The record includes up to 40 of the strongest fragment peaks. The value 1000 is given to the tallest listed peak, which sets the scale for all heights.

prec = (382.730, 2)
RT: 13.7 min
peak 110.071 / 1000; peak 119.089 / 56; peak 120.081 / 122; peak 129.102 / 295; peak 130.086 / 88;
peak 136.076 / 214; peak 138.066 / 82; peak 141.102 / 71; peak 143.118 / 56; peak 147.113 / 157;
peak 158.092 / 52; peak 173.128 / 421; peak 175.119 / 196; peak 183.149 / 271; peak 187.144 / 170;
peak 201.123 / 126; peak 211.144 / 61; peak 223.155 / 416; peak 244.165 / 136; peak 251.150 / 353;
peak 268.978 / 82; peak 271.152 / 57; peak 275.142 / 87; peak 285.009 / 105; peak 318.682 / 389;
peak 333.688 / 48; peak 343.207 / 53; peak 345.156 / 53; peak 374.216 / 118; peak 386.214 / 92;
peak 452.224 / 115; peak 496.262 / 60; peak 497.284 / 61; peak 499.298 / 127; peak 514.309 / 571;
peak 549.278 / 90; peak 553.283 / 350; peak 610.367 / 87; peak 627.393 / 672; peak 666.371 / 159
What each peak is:
m/z 110.071: immonium H
m/z 129.102: y1-H2O
m/z 130.086: y1-NH3
m/z 147.113: y1
m/z 223.155: a2
m/z 244.165: y2
m/z 251.150: b2
m/z 271.152: int GGR
m/z 374.216: precursor-NH3++
m/z 497.284: y5-NH3
m/z 514.309: y5
m/z 610.367: y6-NH3
m/z 627.393: y6
Peptide candidates:
1) HLGGRPK (60%)
2) HGLGRPK (15%)
The order of two neighbouring residues is in doubt.

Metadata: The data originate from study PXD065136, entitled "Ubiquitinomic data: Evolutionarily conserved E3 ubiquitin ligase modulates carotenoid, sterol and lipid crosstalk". Material from Phaffia rhodozyma was analysed. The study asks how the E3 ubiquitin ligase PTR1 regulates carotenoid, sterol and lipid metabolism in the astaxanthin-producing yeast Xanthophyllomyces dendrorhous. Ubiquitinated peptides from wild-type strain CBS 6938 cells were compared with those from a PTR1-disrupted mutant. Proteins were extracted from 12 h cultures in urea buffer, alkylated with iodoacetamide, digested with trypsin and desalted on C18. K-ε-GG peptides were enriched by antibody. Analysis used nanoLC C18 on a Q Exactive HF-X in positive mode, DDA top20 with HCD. Experimental condition: strain: CBS 6938; genotype: wild type; material: cells; time: 12 h culture; extract: K-ε-GG ubiquitin remnant peptide enrichment. enzyme=trypsin. The peptide ions were fragmented by HCD; the mass spectrometer was Q Exactive HF-X.